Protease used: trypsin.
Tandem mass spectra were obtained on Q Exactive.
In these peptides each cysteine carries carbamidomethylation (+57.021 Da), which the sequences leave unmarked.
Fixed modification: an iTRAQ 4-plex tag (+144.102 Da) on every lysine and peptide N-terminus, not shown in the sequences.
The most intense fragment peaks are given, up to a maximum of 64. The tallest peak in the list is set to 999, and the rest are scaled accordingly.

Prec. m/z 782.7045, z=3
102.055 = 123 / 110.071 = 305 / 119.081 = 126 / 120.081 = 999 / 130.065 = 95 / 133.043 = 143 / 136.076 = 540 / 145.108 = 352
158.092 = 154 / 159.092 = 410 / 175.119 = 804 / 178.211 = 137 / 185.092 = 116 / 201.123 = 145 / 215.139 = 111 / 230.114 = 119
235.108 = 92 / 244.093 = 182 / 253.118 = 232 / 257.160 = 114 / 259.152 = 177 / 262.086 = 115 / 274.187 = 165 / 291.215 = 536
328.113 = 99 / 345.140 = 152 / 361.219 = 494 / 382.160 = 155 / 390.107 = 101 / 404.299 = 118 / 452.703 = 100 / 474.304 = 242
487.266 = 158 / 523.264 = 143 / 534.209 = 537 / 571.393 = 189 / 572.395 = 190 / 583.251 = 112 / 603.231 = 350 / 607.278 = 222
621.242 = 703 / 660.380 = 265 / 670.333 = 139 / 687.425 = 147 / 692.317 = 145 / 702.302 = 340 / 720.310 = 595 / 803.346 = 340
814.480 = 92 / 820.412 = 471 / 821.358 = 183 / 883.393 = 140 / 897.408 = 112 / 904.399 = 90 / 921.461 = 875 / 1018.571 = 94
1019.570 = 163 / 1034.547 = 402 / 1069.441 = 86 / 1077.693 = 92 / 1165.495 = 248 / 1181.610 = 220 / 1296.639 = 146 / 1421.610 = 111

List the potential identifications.
#1 NCDSVTTQDFLTCWLSVR 0.99

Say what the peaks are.
120.08 Imm-F | 133.04 Imm-C(cam) | 145.11 whole tag | 158.09 y_1-NH3 | 159.09 Imm-W | 175.12 y_1 | 201.12 internal VT | 215.14 internal LT | 230.11 internal TQ | 244.09 internal QD | 257.16 y_2-NH3 | 259.15 b_1 | 262.09 internal TC | 274.19 y_2 | 345.14 internal TQD | 361.22 y_3 | 474.30 y_4 | 534.21 b_3 | 603.23 b_4-H2O | 621.24 b_4 | 660.38 y_5 | 692.32 a_5 | 702.30 b_5-H2O | 720.31 b_5 | 803.35 b_6-H2O | 820.41 y_6 | 821.36 b_6 | 904.40 b_7-H2O | 921.46 y_7 | 1034.55 y_8 | 1165.50 b_9 | 1181.61 y_9 | 1296.64 y_10

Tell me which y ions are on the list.
y1, y2, y3, y4, y5, y6, y7, y8, y9 and y10.